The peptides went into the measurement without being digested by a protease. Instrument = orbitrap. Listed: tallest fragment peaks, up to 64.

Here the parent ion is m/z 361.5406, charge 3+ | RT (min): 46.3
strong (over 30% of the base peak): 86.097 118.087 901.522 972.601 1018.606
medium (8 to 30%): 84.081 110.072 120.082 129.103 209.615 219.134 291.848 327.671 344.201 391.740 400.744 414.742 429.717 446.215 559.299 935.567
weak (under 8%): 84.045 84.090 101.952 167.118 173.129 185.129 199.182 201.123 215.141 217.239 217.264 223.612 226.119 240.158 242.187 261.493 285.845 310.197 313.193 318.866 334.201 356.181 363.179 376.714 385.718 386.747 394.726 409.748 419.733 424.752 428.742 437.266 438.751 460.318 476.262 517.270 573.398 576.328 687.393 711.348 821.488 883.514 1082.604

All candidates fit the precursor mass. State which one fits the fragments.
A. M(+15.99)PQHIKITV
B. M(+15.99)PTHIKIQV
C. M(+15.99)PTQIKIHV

Candidate A: M(+15.99)PQHIKITV.

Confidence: confident
Annotated peaks:
86.097  immonium L/I
118.087  y1
901.522  b8-64
446.215  b4-64
219.134  y2
110.072  immonium H
935.567  y8
84.081  immonium K-17
559.299  b5-64
363.179  internal-PQH
1082.604  precursor
821.488  y7-17
460.318  y4
573.398  y5
687.393  b6-64
476.262  internal-PQHI
84.045  immonium Q-17
201.123  y2-18